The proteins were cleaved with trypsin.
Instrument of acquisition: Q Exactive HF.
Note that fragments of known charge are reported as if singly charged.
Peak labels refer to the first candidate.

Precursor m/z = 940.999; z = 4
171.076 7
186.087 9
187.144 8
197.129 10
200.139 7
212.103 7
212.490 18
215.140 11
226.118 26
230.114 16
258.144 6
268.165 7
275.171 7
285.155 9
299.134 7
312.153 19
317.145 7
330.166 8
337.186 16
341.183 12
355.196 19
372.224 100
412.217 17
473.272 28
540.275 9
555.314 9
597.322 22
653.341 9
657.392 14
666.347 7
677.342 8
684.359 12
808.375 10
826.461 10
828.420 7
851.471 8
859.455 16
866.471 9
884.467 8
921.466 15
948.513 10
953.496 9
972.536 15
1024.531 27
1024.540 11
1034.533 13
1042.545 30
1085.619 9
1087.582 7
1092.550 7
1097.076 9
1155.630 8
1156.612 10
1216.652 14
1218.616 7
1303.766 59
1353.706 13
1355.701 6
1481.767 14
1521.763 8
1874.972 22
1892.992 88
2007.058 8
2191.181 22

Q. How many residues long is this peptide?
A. Peptide length = 36 residues.

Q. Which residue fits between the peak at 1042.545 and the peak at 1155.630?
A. The spacing of 113.085 matches leucine or isoleucine (L/I), whose residue mass is 113.084.

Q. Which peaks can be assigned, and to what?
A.
275.171,y(2)
372.224,y(3)
473.272,y(4)
657.392,y(6)
859.455,y(8)
972.536,y(9)
1085.619,y(10)
1216.652,y(11)
1353.706,y(12)
1481.767,y(13)
1892.992,y(17)
2191.181,y(20)
215.140,b(2)
330.166,b(3)
597.322,b(6)
684.359,b(7)
884.467,b(9)
1042.545,b(11)
1155.630,b(12)
258.144,y(2)-NH3
355.196,y(3)-NH3
1874.972,y(17)-H2O
1087.582,y(20)-NH3²⁺
197.129,b(2)-H2O
312.153,b(3)-H2O
666.347,b(7)-H2O
866.471,b(9)-H2O
953.496,b(10)-H2O
1024.531,b(11)-H2O
187.144,a(2)
186.087,int AN
212.103,int PN
226.118,int PQ
230.114,int TQ
268.165,int PGL
285.155,int VAN
299.134,int STQ-H2O
317.145,int STQ
412.217,int PNTV
540.275,int PNTVQ
555.314,int PGLSSL

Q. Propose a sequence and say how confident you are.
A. LTDPGLSSLSALSTQVANLPNTVQHMLLSDALTPQK
Posterior probability: 99%

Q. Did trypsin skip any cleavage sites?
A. It has none.

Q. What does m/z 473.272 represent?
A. It is y(4) at m/z 473.272: the last 4 residues (TPQK), charge 1+.

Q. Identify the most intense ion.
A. You are looking at y(3) at m/z 372.224, which corresponds to the last 3 residues (PQK), charge 1+.